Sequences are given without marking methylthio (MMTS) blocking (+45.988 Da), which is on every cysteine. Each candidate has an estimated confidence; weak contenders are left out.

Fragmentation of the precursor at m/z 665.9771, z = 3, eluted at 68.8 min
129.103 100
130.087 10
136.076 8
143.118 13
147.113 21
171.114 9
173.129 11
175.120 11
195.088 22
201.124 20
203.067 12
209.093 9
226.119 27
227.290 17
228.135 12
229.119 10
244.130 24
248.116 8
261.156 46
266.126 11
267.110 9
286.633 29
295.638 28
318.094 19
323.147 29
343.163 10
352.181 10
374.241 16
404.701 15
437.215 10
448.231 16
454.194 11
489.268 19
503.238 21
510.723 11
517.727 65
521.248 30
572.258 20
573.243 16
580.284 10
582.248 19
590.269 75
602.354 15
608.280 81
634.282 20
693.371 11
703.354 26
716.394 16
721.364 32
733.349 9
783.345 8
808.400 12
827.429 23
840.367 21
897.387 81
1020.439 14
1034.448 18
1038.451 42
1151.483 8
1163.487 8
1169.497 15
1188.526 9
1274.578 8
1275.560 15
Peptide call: HGAGPTSLSDDMQ(-nh3)NLDINK
P(correct): 70%
Marked peaks: {"129.103": "y1-18", "130.087": "y1-17", "147.113": "y1", "173.129": "internal-SL-28", "195.088": "b2", "201.124": "internal-SL", "203.067": "internal-SD", "226.119": "internal-AGP", "228.135": "internal-NL", "229.119": "internal-LD", "244.130": "y2-17", "248.116": "b3-18", "261.156": "y2", "266.126": "b3", "295.638": "b7-18^2", "318.094": "internal-SDD", "323.147": "b4", "343.163": "internal-NLD", "352.181": "b8-18^2", "374.241": "y3", "404.701": "b9^2", "454.194": "internal-Q(-nh3)NLD", "489.268": "y4", "503.238": "b6-18", "510.723": "b11-18^2", "521.248": "b6", "580.284": "a7", "590.269": "b7-18", "602.354": "y5", "608.280": "b7", "693.371": "a8", "703.354": "b8-18", "716.394": "y6", "721.364": "b8", "808.400": "b9", "827.429": "y7", "1020.439": "b11-18", "1038.451": "b11", "1151.483": "b12-18", "1169.497": "b12", "1188.526": "y10", "1275.560": "y11"}

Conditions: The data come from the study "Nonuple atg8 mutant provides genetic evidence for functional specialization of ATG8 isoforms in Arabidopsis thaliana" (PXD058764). Sample from Arabidopsis thaliana. Digest: trypsin. Peptides were fragmented with HCD and the spectra were recorded on Orbitrap Exploris 480.